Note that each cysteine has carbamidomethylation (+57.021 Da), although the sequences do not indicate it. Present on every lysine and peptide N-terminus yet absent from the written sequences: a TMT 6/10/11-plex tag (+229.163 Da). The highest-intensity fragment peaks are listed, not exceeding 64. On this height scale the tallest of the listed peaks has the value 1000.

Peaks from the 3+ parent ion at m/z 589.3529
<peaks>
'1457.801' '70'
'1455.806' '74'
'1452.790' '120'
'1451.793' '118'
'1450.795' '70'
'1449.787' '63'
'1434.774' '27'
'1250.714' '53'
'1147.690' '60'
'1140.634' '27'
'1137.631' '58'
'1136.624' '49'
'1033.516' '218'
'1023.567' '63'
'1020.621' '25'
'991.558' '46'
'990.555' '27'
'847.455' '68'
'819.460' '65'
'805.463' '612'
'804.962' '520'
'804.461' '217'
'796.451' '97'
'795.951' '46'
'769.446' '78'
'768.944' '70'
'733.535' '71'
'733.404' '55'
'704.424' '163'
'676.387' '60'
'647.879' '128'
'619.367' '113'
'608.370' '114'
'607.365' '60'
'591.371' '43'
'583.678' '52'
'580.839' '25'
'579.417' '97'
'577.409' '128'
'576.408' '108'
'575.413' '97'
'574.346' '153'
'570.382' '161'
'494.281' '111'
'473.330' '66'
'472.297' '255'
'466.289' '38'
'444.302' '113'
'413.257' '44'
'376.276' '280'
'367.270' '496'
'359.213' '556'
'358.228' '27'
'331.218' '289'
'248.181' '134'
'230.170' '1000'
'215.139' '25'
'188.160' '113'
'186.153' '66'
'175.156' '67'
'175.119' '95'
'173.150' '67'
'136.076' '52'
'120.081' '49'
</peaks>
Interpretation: EIFGGNADKK
Est. probability: 0.99
PTMs: only the fixed ones
Chemical formula: C71[13C]12H135N16[15N]3O22
Calculated monoisotopic mass: 1765.0343 Da
Mass error: +1.5 ppm
Share of listed intensity explained: 50%
Bonds covered: 8 of 9
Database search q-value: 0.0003
Species: Homo sapiens
Neutral mass: 1765.037 Da
Explained peaks:
<peaks>
'1457.801' '70' "?"
'1455.806' '74' "?"
'1452.790' '120' "?"
'1451.793' '118' "?"
'1450.795' '70' "?"
'1449.787' '63' "?"
'1434.774' '27' "?"
'1250.714' '53' "?"
'1147.690' '60' "y7"
'1140.634' '27' "?"
'1137.631' '58' "?"
'1136.624' '49' "?"
'1033.516' '218' "b8"
'1023.567' '63' "?"
'1020.621' '25' "?"
'991.558' '46' "?"
'990.555' '27' "?"
'847.455' '68' "b6"
'819.460' '65' "a6"
'805.463' '612' "?"
'804.962' '520' "?"
'804.461' '217' "?"
'796.451' '97' "?"
'795.951' '46' "?"
'769.446' '78' "?"
'768.944' '70' "?"
'733.535' '71' "y2"
'733.404' '55' "b5"
'704.424' '163' "y9 2+"
'676.387' '60' "b4"
'647.879' '128' "y8 2+"
'619.367' '113' "b3"
'608.370' '114' "?"
'607.365' '60' "?"
'591.371' '43' "a3"
'583.678' '52' "precursor-NH3 3+"
'580.839' '25' "?"
'579.417' '97' "?"
'577.409' '128' "?"
'576.408' '108' "?"
'575.413' '97' "?"
'574.346' '153' "y7 2+"
'570.382' '161' "?"
'494.281' '111' "?"
'473.330' '66' "?"
'472.297' '255' "b2"
'466.289' '38' "?"
'444.302' '113' "a2"
'413.257' '44' "?"
'376.276' '280' "y1"
'367.270' '496' "y2 2+"
'359.213' '556' "b1"
'358.228' '27' "?"
'331.218' '289' "a1"
'248.181' '134' "?"
'230.170' '1000' "intact tag"
'215.139' '25' "?"
'188.160' '113' "?"
'186.153' '66' "?"
'175.156' '67' "?"
'175.119' '95' "?"
'173.150' '67' "?"
'136.076' '52' "?"
'120.081' '49' "immonium F"
</peaks>

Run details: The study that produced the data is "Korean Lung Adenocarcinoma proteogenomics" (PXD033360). Material from Homo sapiens was analysed. Recorded for this sample: material: lung tissue; clinical group: never-smoker lung adenocarcinoma without EGFR or ALK alteration; extract: tryptic peptides, high-pH reversed-phase fraction, global proteome; fraction: 8. The protease here was trypsin. Peptides were fragmented with HCD and the spectra were recorded on Q Exactive.